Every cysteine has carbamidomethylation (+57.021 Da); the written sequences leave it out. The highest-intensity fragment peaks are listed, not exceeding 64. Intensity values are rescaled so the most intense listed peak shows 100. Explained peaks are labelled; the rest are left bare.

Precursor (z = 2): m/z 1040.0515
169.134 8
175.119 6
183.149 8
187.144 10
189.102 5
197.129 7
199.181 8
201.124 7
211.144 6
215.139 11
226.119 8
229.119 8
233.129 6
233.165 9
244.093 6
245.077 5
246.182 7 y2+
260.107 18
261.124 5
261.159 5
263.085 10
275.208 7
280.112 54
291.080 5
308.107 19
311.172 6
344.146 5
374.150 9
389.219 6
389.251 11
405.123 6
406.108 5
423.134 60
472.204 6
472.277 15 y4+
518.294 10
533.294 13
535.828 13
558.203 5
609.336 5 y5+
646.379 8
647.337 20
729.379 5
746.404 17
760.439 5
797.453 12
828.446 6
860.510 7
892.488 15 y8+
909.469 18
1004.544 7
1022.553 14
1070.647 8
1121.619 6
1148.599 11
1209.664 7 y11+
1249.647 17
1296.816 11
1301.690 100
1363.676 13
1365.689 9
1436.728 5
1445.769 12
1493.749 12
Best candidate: AVGDTLANQGLFPSVHPEVK
Est. probability: 90%
Modifications: none
Chemical formula: C93H147N25O29
Calculated mass: 2078.0797 Da
Precursor mass error: +4.2 ppm
Explained intensity: 6%
Cleavages seen: 5 of 19
From protein: DUF1858 domain-containing protein (HMPREF0397_1696, D5RER1)
Position in protein: 335-354
Residues the ladder does not order: A1-Q9, G10-F12, P13-V15, P17-E18, V19-K20
Likely co-fragmented peptide: CFDYGADEVLYVEENKK/2 at m/z 1039.97, with y2+ (275.208) | b2+ (308.107) | y3+ (389.251) | b3+ (423.134) | y4+ (518.294) | y5+ (647.337) | y6+ (746.404) | y7+ (909.469) | y8+ (1022.553) | y9+ (1121.619) | y11+ (1365.689) | y12+ (1436.728) | y13+ (1493.749)

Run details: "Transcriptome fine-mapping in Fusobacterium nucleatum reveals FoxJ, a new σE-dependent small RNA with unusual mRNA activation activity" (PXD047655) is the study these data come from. Sample: Fusobacterium nucleatum subsp. nucleatum ATCC 23726. The sample: strain: ATCC 23726; material: cells; genome: NZ_CP028109.1. Digestion: trypsin. Tandem mass spectra were obtained on Orbitrap Fusion by means of HCD fragmentation.